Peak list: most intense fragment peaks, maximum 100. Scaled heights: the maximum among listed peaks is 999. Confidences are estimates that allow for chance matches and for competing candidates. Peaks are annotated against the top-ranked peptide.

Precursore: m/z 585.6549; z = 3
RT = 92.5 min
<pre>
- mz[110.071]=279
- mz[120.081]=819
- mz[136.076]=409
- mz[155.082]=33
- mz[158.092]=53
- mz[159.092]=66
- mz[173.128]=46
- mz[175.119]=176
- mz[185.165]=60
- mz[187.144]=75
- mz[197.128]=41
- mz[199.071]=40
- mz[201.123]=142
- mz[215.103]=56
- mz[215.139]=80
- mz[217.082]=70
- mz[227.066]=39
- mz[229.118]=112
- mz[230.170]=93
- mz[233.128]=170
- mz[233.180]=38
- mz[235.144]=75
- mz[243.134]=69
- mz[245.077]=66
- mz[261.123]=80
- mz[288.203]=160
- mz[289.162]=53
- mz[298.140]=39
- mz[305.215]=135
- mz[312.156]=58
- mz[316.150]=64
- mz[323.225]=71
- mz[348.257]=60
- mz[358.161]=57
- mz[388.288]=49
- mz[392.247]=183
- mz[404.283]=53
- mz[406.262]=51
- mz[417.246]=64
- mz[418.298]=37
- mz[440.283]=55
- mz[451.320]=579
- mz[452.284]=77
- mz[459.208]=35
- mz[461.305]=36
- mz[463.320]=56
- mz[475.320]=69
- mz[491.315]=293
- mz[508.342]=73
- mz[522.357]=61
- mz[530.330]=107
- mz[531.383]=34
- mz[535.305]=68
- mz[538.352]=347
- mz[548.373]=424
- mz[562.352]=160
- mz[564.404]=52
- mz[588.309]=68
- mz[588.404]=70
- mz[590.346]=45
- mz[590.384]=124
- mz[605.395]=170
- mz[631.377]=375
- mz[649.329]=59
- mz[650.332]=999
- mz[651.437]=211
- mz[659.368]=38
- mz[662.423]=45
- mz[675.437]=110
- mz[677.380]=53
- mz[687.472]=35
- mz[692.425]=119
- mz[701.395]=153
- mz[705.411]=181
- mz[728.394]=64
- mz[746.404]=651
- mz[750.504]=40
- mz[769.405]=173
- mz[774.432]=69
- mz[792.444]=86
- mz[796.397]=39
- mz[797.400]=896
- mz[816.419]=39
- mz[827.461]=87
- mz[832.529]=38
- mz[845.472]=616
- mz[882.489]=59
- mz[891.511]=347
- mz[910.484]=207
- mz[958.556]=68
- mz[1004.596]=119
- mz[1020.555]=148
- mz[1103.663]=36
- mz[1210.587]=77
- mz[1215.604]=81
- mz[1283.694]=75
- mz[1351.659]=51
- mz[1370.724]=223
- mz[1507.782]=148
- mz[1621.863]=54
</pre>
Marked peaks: 175.119 y1+ +R, 288.203 y2+ +L, 417.246 y3+ +E, 530.330 y4+ +L, 631.377 y5+ +T, 746.404 y6+ +D, 845.472 y7+ +V, 958.556 y8+ +I, 406.262 b1+ +(+304.21)-T, 535.305 b2+ +E, 650.332 b3+ +D, 797.400 b4+ +F, 910.484 b5+ +I, 158.092 y1-NH3+, 728.394 y6-H2O+, 827.461 y7-H2O+, 769.405 a4+, 882.489 a5+, 298.140 int. VDT-H2O, 316.150 int. VDT, 459.208 int. DTLE, 120.081 imm(F), 305.215 tag ion
Sequences that fit:
#1 (+304.21)-TEDFIVDTLELR | 99%
Mods: a TMTpro tag on the N-terminus; Monoisotopic mass: 1753.9423 Da; Share of listed intensity explained: 42%; Backbone bonds with an ion: 11 of 11; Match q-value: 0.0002; Protein: Exosome complex component 10 (Exosc10, D4A1X2); Stretches of unproven order: none

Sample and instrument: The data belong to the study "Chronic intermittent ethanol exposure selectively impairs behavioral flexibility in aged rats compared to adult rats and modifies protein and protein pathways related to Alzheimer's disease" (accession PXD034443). Sample origin: Rattus norvegicus. Conditions of this sample: material: hippocampus; time: young adult (8 weeks old at start); tmt mix: ethanol gavage and water gavage rats; fraction: 16. The sample was digested using trypsin. Instrument | Q Exactive HF.